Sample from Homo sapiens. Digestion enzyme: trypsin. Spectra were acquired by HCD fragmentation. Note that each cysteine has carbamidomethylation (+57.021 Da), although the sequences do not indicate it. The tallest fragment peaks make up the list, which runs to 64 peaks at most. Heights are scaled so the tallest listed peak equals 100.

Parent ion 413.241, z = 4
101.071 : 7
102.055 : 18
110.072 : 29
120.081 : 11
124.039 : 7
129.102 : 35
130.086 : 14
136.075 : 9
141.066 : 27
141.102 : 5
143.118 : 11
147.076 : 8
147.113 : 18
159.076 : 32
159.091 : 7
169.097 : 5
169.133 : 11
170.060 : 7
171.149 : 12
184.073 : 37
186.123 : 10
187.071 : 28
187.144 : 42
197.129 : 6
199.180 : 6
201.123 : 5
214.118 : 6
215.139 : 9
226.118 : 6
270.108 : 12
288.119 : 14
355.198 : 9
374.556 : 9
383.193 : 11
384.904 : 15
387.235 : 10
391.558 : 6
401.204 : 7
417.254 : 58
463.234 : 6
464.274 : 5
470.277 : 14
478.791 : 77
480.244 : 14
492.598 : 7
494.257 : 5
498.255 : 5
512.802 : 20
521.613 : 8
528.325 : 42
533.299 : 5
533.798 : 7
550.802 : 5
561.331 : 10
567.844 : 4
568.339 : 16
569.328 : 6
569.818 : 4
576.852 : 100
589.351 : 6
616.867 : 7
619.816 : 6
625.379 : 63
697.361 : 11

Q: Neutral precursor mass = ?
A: Neutral mass = 4 × (m/z − 1.00728) = 1648.935 Da.

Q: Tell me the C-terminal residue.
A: K = lysine.

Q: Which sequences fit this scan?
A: {"GETLPPVGVNRNRIK": "99%"}

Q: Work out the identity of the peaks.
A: 102.055 -> E immonium, 129.102 -> y1-H2O, 130.086 -> y1-NH3, 147.113 -> y1, 159.076 -> a2, 169.133 -> internal PV-CO, 186.123 -> internal VN-CO, 187.071 -> b2, 187.144 -> internal TL-CO, 197.129 -> internal PV, 214.118 -> internal VN, 215.139 -> internal TL, 270.108 -> b3-H2O, 288.119 -> b3, 383.193 -> b4-H2O, 384.904 -> y10^3+, 401.204 -> b4, 417.254 -> y11^3+, 470.277 -> y8-NH3^2+, 478.791 -> y8^2+, 480.244 -> b5-H2O, 498.255 -> b5, 528.325 -> y9^2+, 568.339 -> y10-NH3^2+, 576.852 -> y10^2+, 616.867 -> y11-NH3^2+, 625.379 -> y11^2+

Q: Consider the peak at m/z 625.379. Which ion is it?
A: m/z 625.379: y11^2+, the last 11 residues (PPVGVNRNRIK), charge 2+.

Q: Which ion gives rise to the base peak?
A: At m/z 576.852: y10^2+, corresponding to the last 10 residues (PVGVNRNRIK), charge 2+.